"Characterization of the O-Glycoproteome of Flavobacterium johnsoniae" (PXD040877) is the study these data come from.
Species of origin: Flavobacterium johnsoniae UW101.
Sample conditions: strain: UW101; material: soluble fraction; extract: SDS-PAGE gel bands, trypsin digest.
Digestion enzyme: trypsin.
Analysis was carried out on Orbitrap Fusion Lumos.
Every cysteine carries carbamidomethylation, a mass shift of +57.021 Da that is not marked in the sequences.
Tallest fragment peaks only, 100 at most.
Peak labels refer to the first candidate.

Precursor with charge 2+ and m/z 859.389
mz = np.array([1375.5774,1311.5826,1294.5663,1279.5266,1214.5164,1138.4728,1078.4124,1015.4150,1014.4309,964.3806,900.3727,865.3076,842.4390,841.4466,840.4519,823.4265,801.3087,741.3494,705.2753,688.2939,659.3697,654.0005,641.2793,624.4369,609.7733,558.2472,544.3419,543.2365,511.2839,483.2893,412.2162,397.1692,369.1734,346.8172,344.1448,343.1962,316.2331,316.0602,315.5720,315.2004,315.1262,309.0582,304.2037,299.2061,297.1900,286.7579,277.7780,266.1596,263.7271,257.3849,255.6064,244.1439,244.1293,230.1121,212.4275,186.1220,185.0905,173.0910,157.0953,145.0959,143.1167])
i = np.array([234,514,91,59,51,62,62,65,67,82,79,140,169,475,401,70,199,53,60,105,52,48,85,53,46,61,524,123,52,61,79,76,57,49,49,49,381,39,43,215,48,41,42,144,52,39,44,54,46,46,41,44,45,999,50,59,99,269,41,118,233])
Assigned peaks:
- 558.2472: y4
- 705.2753: y5 +M(ox)
- 865.3076: y6 +C
- 964.3806: y7 +V
- 1078.4124: y8 +N
- 1375.5774: y11 +PSL
- 688.2939: y11++
- 173.0910: b2 +TA
- 230.1121: b3 +G
- 343.1962: b4 +I
- 266.1596: y2-H2O
- 641.2793: y5-CH4SO
- 801.3087: y6-CH4SO
- 900.3727: y7-CH4SO
- 1311.5826: y11-CH4SO
- 145.0959: a2
- 315.2004: a4
- 412.2162: int(PSLN)
- 511.2839: int(PSLNV)
Best match: TAGIPSLNVCM(ox)NCHK
Posterior probability: 99%
Other candidates: none close
Monoisotopic mass: 1716.7746 Da; Intensity explained: 45%; Cleavages seen: 8 of 14; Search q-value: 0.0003; From protein: Cytochrome c, class I (Fjoh_1634, A5FJF1); Protein's organism: Flavobacterium johnsoniae; Residues the ladder does not order: T1-A2, P5-L7, N12-K15